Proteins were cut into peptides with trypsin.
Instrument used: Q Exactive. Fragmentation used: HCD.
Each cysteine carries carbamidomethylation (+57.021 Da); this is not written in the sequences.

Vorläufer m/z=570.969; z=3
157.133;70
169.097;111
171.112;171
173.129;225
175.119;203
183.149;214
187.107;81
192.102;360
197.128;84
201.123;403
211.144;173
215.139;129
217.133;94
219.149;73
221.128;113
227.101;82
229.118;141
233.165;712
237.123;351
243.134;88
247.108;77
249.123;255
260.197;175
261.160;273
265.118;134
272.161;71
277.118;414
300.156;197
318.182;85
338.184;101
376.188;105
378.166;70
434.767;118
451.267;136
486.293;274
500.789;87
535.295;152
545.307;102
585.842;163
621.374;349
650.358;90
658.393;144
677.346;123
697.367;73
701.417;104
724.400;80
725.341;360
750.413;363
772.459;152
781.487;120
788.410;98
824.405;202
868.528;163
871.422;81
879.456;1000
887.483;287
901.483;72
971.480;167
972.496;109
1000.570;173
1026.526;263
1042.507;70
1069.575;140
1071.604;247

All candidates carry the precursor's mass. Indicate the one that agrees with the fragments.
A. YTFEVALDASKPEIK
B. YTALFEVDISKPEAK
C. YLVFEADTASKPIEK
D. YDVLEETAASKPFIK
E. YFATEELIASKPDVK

A (YTFEVALDASKPEIK). Ion types: b and y; matched: 12 for A, 5 for B, 3 for C, 2 for D and 0 for E.

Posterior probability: 0.99
Peaks accounted for:
* 237.123 = a2+
* 247.108 = b2-H2O+
* 260.197 = y2+
* 265.118 = b2+
* 300.156 = int EVA
* 376.188 = int FEV
* 378.166 = int TFE
* 486.293 = y4+
* 500.789 = y9++
* 585.842 = y11++
* 650.358 = y12++
* 701.417 = y6+
* 772.459 = y7+
* 824.405 = b7+
* 887.483 = y8+
* 1000.570 = y9+
* 1071.604 = y10+
Probably mixed in: TGIDALAPAIGTAHGAFK/3 at m/z 570.98, with b3+ 272.161, y8+ 788.410, y9+ 901.483, y11+ 1069.575